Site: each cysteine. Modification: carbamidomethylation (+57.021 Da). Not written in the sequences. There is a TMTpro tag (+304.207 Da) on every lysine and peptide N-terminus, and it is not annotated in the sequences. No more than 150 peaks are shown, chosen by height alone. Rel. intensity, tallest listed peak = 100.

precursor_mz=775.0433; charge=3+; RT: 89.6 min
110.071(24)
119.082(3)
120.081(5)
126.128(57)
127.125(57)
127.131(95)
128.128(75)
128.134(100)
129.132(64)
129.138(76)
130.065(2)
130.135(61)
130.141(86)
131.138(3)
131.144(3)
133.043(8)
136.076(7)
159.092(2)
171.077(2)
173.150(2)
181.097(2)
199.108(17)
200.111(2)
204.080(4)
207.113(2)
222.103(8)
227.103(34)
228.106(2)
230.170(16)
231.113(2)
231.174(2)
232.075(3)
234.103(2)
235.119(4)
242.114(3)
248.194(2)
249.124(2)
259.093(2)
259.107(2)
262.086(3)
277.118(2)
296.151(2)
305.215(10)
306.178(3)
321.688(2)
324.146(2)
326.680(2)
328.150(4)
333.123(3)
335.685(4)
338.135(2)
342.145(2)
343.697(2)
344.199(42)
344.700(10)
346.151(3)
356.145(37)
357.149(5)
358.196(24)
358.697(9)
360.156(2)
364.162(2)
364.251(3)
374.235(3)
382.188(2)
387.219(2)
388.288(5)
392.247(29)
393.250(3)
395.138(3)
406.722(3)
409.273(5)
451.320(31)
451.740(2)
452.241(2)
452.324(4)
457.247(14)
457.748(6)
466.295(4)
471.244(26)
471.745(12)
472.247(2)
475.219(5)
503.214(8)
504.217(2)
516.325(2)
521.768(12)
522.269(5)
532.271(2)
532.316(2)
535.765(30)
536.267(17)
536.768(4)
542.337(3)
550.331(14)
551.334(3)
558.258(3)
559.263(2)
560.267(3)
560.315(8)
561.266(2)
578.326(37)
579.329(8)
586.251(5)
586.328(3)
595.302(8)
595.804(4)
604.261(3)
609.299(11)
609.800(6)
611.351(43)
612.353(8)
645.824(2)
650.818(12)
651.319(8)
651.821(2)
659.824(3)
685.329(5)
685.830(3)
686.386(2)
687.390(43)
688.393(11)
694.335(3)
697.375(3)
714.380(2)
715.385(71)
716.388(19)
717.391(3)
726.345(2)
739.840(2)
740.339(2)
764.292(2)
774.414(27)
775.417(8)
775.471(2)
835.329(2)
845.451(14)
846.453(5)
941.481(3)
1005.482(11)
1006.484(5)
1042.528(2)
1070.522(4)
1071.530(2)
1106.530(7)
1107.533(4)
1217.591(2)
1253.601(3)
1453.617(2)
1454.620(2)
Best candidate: SWHPEEFTCAYCK [99%]
Mods: only the fixed ones; Elemental formula: C92[13C]14H153N21[15N]4O29S2; Precursor mass error: +1.0 ppm; Matched intensity: 84%; Cleavages seen: 11 of 12; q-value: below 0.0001; From protein: LIM domain-binding protein 3 (LDB3, O75112); Precursor neutral mass: 2322.108 Da; Residues the ladder does not order: A10-Y11
Peak annotations:
imm(H)	110.071
imm(F)	120.081
reporter	126.128
reporter	127.125
reporter	127.131
reporter	128.128
reporter	128.134
reporter	129.132
reporter	129.138
reporter	130.135
reporter	130.141
reporter	131.138
reporter	131.144
imm(C(cam))	133.043
imm(Y)	136.076
imm(W)	159.092
internal PE-CO	199.108
internal PE-CO iso1	200.111
internal CA-CO	204.080
internal PE	227.103
internal PE iso1	228.106
internal FT-H2O	231.113
internal CA	232.075
internal HP	235.119
internal FT	249.124
internal EE	259.093
internal EF-H2O	259.107
internal TC	262.086
internal EF	277.118
internal WH-CO	296.151
whole tag	305.215
y2++	306.178
internal WH	324.146
internal TCA	333.123
internal PEE-H2O	338.135
internal HPE-H2O	346.151
internal PEE	356.145
internal PEE iso1	357.149
b3++	358.196
b3++ iso1	358.697
internal HPE	364.162
a1	364.251
b1	392.247
b1 iso1	393.250
internal CAY	395.138
b4++	406.722
y1	451.320
y1 iso1	452.324
b5++	471.244
b5++ iso1	471.745
b5++ iso2	472.247
internal PEEF	503.214
internal PEEF iso1	504.217
b6++	535.765
b6++ iso1	536.267
b6++ iso2	536.768
a2	550.331
a2 iso1	551.334
b2-H2O	560.315
b2	578.326
b2 iso1	579.329
internal PEEFT	604.261
b7++	609.299
b7++ iso1	609.800
y2	611.351
y2 iso1	612.353
b8-H2O++	650.818
b8-H2O++ iso1	651.319
b8-H2O++ iso2	651.821
b8++	659.824
a3	687.390
a3 iso1	688.393
b3-H2O	697.375
b3	715.385
b3 iso1	716.388
b3 iso2	717.391
b9++	739.840
b9++ iso1	740.339
internal PEEFTC	764.292
y4	845.451
y4 iso1	846.453
b5	941.481
y5	1005.482
y5 iso1	1006.484
a6	1042.528
b6	1070.522
b6 iso1	1071.530
y6	1106.530
y6 iso1	1107.533
b7	1217.591
y7	1253.601

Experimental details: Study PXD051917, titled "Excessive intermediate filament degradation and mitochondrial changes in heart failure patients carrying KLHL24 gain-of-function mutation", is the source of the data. The sample is from Homo sapiens. The digesting enzyme was trypsin. Note that the data were acquired on Orbitrap Exploris 480 with HCD fragmentation.